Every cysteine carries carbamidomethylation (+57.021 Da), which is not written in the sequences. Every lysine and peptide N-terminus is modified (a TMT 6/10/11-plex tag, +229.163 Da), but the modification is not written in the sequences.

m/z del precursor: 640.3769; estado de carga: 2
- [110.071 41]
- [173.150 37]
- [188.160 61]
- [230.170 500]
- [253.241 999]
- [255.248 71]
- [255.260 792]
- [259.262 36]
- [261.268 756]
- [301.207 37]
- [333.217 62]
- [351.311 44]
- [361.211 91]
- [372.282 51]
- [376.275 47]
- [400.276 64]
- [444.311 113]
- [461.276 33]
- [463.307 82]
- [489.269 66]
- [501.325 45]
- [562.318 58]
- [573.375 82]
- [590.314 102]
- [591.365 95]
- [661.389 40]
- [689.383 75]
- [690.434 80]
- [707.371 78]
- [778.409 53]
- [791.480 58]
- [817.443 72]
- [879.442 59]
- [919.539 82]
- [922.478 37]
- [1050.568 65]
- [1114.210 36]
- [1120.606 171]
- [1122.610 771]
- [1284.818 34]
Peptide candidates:
- MQTVQSK - 0.99
Chemical formula: C49[13C]8H100N12[15N]2O16S
Calculated mass: 1278.7372 Da
Error: +1.6 ppm
Bonds covered: 6 of 6
Precursor neutral mass: 1278.739 Da
Order not fixed by the main ion series: none
Assigned peaks: 376.275: y1 +K, 463.307: y2 +S, 591.365: y3 +Q, 690.434: y4 +V, 791.480: y5 +T, 919.539: y6 +Q, 361.211: b1 +M, 489.269: b2 +Q, 590.314: b3 +T, 689.383: b4 +V, 817.443: b5 +Q, 333.217: a1, 461.276: a2, 562.318: a3, 661.389: a4, 230.170: cleaved tag

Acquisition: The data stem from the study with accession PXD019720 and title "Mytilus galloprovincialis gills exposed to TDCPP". Material from Mytilus galloprovincialis was analysed. The sample: run type: fraction series; material: gills; mixed conditions: control, solvent control (acetone) and TDCPP 10 µg/L at 7 and 28 days; extract: high pH reversed-phase peptide fraction; fraction: fraction 6. The proteins had been digested by trypsin. Spectra were acquired on LTQ Orbitrap Elite.